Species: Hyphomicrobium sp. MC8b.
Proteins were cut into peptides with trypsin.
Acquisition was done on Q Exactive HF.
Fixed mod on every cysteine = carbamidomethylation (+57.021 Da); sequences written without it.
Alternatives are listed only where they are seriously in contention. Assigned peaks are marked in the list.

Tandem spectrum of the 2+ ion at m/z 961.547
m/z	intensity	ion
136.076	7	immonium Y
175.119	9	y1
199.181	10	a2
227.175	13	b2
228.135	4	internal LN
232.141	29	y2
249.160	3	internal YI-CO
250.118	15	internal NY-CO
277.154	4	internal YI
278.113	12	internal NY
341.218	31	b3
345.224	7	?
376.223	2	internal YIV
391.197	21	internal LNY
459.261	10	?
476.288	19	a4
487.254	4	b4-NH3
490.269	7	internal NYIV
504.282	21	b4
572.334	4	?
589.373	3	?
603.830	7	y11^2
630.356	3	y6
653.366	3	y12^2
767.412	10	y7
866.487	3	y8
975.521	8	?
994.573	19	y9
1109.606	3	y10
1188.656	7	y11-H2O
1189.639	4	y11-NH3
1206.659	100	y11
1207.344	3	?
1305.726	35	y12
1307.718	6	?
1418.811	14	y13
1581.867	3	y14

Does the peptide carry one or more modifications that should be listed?
No.

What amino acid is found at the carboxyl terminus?
Residue: arginine (R).

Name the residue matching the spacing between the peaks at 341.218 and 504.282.
Measured gap 163.064 versus residue mass 163.063: a match to tyrosine (Y).

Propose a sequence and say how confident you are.
LLNYIVPDKVHVLADGR 99%

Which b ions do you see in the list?
b2, b3 and b4.

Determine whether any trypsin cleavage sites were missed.
1, on the C-terminal side of K9.

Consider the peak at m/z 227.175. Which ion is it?
It is b2 at m/z 227.175: the first 2 residues (LL), charge 1+.